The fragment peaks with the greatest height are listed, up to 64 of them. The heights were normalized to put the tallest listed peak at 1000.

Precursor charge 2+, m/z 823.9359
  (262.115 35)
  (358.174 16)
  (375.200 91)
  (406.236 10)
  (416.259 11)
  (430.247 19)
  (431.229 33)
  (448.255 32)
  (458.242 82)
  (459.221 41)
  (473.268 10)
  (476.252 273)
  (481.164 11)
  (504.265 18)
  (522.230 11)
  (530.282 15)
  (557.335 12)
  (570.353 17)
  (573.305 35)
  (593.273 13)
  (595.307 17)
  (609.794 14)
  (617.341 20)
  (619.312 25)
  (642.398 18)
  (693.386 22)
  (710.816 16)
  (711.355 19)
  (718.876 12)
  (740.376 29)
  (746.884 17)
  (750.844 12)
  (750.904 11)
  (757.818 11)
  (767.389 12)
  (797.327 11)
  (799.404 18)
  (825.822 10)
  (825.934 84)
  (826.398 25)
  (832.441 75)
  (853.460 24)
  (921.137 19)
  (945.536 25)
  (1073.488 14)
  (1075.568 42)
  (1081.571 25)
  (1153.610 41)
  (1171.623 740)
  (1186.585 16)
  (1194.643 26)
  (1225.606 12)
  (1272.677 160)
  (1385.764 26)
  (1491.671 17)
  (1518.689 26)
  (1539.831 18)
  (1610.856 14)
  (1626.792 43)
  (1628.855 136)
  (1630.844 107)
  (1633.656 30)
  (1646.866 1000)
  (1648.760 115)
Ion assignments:
- y4+, 504.265
- y6+, 832.441
- y7+, 945.536
- y7++, 473.268
- y9+, 1171.623
- y10+, 1272.677
- y11+, 1385.764
- y11++, 693.386
- b2+, 262.115
- b3+, 375.200
- b4+, 476.252
- b5+, 573.305
- y9-H2O+, 1153.610
- b3-NH3+, 358.174
- b4-H2O+, 458.242
- b4-NH3+, 459.221
- a4+, 448.255
- p+, 1646.866
Call: FNITPEIK[hydroxyisobutyryl]NDIEK - fairly high, 85% / anything else - very low, 15%
Modifications: hydroxyisobutyrylation on K8
Precursor mass error: +0.6 ppm
Explained intensity: 69%
Order not shown by the fragments: F1-N2, K8-N9, D10-K13

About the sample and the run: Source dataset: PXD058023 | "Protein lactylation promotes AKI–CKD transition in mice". Source species: Mus musculus. Sample details: material: kidney. The protease used was trypsin. The mass spectrometer was timsTOF Pro. Charge deconvolution was applied to those fragments whose charge was readable.